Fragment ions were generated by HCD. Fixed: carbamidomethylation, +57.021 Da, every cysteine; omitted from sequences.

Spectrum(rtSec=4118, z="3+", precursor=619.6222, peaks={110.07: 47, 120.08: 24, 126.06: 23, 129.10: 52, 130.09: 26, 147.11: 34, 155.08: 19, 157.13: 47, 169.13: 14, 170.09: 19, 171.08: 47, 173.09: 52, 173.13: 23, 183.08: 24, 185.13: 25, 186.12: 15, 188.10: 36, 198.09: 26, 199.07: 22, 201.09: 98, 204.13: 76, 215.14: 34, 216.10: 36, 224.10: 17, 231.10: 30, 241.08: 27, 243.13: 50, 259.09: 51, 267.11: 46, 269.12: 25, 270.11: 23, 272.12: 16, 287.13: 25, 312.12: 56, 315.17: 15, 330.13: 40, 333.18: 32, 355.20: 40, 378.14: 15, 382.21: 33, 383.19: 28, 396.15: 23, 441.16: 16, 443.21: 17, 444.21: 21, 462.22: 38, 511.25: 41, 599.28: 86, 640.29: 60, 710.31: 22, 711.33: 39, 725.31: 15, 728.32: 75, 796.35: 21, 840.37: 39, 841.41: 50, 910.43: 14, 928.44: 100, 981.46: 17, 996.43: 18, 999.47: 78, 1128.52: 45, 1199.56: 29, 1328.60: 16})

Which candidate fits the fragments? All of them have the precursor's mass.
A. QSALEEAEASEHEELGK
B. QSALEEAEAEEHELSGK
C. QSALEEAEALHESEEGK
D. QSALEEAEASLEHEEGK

D: QSALEEAEASLEHEEGK.

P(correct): 99%
Assigned peaks: 110.07 [immonium H], 129.10 [y(1)-H2O], 130.09 [y(1)-NH3], 147.11 [y(1)], 157.13 [AL-CO internal], 173.09 [EA-CO internal], 183.08 [EA-H2O internal], 185.13 [AL internal], 186.12 [y(2)-H2O], 188.10 [a(2)], 198.09 [b(2)-H2O], 199.07 [b(2)-NH3], 201.09 [EA internal], 204.13 [y(2)], 215.14 [LE-CO internal], 216.10 [b(2)], 231.10 [EE-CO internal], 241.08 [EE-H2O internal], 243.13 [LE internal], 259.09 [EE internal], 267.11 [EH internal], 269.12 [b(3)-H2O], 270.11 [b(3)-NH3], 272.12 [AEA internal], 287.13 [b(3)], 312.12 [EEA-H2O internal], 315.17 [y(3)-H2O], 330.13 [EEA internal], 333.18 [y(3)], 378.14 [EHE-H2O internal], 382.21 [b(4)-H2O], 383.19 [b(4)-NH3], 396.15 [EHE internal], 443.21 [ALEE internal], 444.21 [y(4)-H2O], 462.22 [y(4)], 511.25 [b(5)-H2O], 599.28 [y(5)], 640.29 [b(6)-H2O], 710.31 [y(6)-H2O], 711.33 [b(7)-H2O], 728.32 [y(6)], 840.37 [b(8)-H2O], 841.41 [y(7)], 910.43 [y(8)-H2O], 928.44 [y(8)], 981.46 [y(9)-H2O], 999.47 [y(9)], 1128.52 [y(10)], 1199.56 [y(11)], 1328.60 [y(12)]